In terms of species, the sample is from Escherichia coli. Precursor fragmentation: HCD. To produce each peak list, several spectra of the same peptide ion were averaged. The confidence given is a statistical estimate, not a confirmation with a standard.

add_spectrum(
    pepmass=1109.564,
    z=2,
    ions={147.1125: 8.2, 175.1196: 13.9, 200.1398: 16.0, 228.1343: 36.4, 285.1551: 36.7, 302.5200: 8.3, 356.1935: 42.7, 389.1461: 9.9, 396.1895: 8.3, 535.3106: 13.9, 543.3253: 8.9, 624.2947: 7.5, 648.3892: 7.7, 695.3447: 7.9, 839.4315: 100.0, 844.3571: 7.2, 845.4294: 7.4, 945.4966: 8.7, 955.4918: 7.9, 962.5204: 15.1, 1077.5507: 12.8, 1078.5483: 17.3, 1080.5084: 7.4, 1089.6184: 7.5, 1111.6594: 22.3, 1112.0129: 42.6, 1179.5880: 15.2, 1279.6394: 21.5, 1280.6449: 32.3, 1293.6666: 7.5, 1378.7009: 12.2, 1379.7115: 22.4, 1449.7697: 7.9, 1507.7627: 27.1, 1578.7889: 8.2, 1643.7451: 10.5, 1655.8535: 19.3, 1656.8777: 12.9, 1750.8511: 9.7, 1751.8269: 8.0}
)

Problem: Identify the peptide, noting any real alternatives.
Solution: NLGALGDAGAVTTN[Deamidated]NAELSSTIK
Conf.: very strong, 98%
Lower-ranked matches: none close

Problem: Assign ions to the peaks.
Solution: b4+ 356.1935; b3+ 285.1551; b2+ 228.1343; y12+ isotope 1280.6449; y12+ 1279.6394; y10+ isotope 1078.5483; a2+ 200.1398; y9+ 962.5204; y5+ 535.3106; y10+ 1077.5507; y13+ 1378.7009; y9-NH3+ 945.4966; y1+ 147.1125; y14+ 1449.7697; b8-NH3+ 695.3447; y6+ 648.3892; b7-NH3+ 624.2947

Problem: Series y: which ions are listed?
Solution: y1, y5, y6, y9, y10, y12, y13 and y14.